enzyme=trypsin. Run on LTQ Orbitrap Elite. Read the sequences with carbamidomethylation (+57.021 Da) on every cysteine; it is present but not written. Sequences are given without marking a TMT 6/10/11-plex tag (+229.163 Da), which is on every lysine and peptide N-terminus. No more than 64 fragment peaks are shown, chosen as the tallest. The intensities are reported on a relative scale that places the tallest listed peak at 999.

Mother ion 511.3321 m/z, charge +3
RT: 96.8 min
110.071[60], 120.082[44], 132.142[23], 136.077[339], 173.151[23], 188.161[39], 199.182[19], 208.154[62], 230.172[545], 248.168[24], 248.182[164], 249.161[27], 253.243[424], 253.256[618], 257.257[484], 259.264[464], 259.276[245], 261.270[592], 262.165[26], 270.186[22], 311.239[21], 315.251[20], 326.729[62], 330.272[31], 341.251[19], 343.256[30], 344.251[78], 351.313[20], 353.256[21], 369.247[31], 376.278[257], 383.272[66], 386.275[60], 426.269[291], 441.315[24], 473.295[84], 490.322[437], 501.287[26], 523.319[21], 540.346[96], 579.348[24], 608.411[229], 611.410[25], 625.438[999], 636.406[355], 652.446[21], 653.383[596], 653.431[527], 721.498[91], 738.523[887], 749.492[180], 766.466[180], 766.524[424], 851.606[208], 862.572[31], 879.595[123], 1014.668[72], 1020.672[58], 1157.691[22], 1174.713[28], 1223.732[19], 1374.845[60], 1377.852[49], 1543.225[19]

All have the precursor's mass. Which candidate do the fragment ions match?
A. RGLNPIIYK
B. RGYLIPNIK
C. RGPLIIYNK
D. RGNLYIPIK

C

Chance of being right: 99%
What each peak is: {"625.438": "a(4)", "738.523": "a(5)", "653.383": "y(3)", "230.172": "cleaved tag", "653.431": "b(4)", "490.322": "y(2)", "766.524": "b(5)", "636.406": "b(4)-17", "136.077": "imm. Y", "426.269": "b(2)-17", "376.278": "y(1)", "851.606": "a(6)", "766.466": "y(4)", "749.492": "b(5)-17", "879.595": "b(6)", "540.346": "b(3)", "473.295": "y(2)-17", "386.275": "b(1)", "862.572": "b(6)-17", "262.165": "b(3)-17^2+", "523.319": "b(3)-17"}